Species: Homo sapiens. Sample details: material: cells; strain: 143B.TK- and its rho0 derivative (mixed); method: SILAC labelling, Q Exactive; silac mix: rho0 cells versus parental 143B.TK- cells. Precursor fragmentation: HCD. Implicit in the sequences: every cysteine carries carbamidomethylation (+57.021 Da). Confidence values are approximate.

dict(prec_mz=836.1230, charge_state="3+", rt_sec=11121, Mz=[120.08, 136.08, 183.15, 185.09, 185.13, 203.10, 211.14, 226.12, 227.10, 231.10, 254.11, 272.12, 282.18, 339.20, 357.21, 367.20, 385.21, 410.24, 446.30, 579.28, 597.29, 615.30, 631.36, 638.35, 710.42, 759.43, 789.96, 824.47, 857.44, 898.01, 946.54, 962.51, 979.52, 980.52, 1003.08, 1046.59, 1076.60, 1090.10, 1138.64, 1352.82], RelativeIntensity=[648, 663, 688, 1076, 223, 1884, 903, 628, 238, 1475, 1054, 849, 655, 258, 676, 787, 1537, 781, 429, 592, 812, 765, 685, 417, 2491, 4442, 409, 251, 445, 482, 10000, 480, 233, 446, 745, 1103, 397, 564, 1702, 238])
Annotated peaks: 120.08 is immonium F; 183.15 is int(LP-CO); 185.09 is int(PS); 203.10 is a2; 211.14 is int(LP); 227.10 is int(EP); 231.10 is b2; 254.11 is int(PSS-H2O); 272.12 is int(PSS); 385.21 is int(PSSL); 446.30 is y4; 597.29 is b6-H2O; 615.30 is b6; 710.42 is y13 2+; 759.43 is y14-NH3 2+; 824.47 is y15 2+; 898.01 is y16 2+; 946.54 is y17 2+; 1003.08 is y18 2+; 1046.59 is y19 2+; 1090.10 is y20 2+; 1138.64 is y21 2+
Putative peptide: TEPSSLPFLDPNARPLVPEVSIK
Chance of being right: 0.90
PTMs: none
Mass error: -0.3 ppm
Matched intensity: 79%
Backbone bonds with an ion: 9 of 22
Protein match: Multifunctional protein CAD (CAD, P27708)
Position in protein: 143-165
Species: Homo sapiens
Neutral mass: 2505.347 Da